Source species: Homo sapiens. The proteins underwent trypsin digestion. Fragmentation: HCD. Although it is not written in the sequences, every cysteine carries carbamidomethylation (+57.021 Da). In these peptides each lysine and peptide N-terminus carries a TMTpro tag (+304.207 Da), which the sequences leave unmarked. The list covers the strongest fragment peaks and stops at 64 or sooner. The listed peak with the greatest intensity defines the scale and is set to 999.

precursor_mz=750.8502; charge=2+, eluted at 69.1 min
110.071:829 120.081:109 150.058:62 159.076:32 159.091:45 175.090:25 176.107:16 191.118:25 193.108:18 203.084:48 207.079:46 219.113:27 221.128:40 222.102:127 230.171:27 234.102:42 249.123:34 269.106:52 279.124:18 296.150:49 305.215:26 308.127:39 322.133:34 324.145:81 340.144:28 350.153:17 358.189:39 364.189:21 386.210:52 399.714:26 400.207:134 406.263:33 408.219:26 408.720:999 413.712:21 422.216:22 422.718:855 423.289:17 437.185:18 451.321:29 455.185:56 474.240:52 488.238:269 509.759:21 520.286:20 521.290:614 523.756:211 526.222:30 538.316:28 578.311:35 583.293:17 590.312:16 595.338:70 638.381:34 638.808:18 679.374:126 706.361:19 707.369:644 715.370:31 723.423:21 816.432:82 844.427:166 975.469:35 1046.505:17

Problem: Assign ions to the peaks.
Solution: imm(H) 110.071, imm(F) 120.081, y1+ 150.058, int(TG) 159.076, imm(W) 159.091, int(MA-CO) 175.090, int(AF-CO) 191.118, int(MA) 203.084, y2+ 207.079, int(AF) 219.113, int(FT-CO) 221.128, int(FT) 249.123, int(HM) 269.106, int(WH-CO) 296.150, intact tag 305.215, y3+ 308.127, int(WH) 324.145, int(HMA) 340.144, int(MAF) 350.153, b1+ 406.263, y4-H2O+ 437.185, int(WHM) 455.185, b5++ 488.238, b2+ 521.290, b6++ 523.756, int(WHMA) 526.222, b8-H2O++ 638.808, a3+ 679.374, b3+ 707.369, a4+ 816.432, b4+ 844.427, b5+ 975.469, b6+ 1046.505

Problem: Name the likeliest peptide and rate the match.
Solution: TDWHMAFTGM [99%]

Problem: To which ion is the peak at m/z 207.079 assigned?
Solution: At m/z 207.079 the ion is y2+, which denotes the last 2 residues (GM), charge 1+.